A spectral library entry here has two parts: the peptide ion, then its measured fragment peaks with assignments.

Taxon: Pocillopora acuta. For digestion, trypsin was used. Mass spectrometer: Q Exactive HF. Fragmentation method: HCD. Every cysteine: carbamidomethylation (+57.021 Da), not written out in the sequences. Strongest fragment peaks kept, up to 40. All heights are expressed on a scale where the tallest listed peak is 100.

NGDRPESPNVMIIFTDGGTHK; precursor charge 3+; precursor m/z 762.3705
199.180|7.9
208.866|9.1
212.102|13.1 (internal PN)
217.137|10.6 (internal MI-CO)
233.165|9.7 (internal IF-CO)
245.132|7.9 (internal MI)
261.159|7.3 (internal IF)
266.162|8.1 (y2-H2O)
284.172|17.0 (y2)
427.190|7.8 (b8^2+)
475.707|7.6 (b9-NH3^2+)
484.215|51.5 (b9^2+)
499.263|36.0 (y5)
511.238|8.3
519.751|28.4
525.237|21.1 (b10-NH3^2+)
533.749|99.1 (b10^2+)
590.755|8.5 (b11-NH3^2+)
599.269|29.2 (b11^2+)
614.287|20.6 (y6)
655.812|10.1 (b12^2+)
669.295|10.5 (b6)
715.336|49.0 (y7)
729.901|14.3
738.312|7.6 (b7-H2O)
756.324|28.2 (b7)
844.394|14.8 (y8-H2O)
862.406|100.0 (y8)
957.478|12.3 (y9-H2O)
967.423|76.7 (b9)
975.489|97.9 (y9)
1038.494|15.9 (a10)
1066.490|57.2 (b10)
1088.572|47.4 (y10)
1115.614|8.1
1169.547|10.6
1197.531|69.2 (b11)
1219.615|27.8 (y11)
1282.620|11.8 (a12)
1310.621|28.8 (b12)
Estimated confidence: almost certain, 99%

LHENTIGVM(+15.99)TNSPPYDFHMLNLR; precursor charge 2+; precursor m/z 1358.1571
234.123|9.7
251.150|44.0 (b2)
288.202|10.3 (y2)
380.192|34.2 (b3)
402.245|20.5 (y3)
494.235|17.3 (b4)
515.329|22.9 (y4)
577.272|37.4 (b5-H2O)
595.283|34.0 (b5)
646.370|24.8 (y5)
680.377|11.5 (a6)
690.356|33.9 (b6-H2O)
708.367|41.3 (b6)
765.388|23.2 (b7)
783.429|23.7 (y6)
836.462|16.5 (a8)
847.436|10.7 (b8-NH3)
864.457|43.1 (b8)
930.497|91.0 (y7)
1011.492|11.2 (b9)
1045.524|14.3 (y8)
1233.588|9.4
1249.617|13.1 (b12-CH4SO)
1295.611|10.8 (b12-H2O)
1305.642|20.4 (y10)
1313.615|15.5 (b12)
1317.647|24.8
1326.158|37.5 (prec-CH4SO^2+)
1326.658|73.1 (prec-CH4SO^2+ iso1)
1349.651|22.2 (prec-NH3^2+)
1402.693|100.0 (y11)
1489.728|30.6 (y12)
1603.770|19.6 (y13)
1704.815|26.6 (y14)
1787.858|36.7 (y15-CH4SO)
1790.869|13.3
1851.869|16.7
1943.941|41.3 (y17-CH4SO)
2007.941|27.3 (y17)
2057.028|9.5 (y18-CH4SO)
Estimated confidence: almost certain, 99%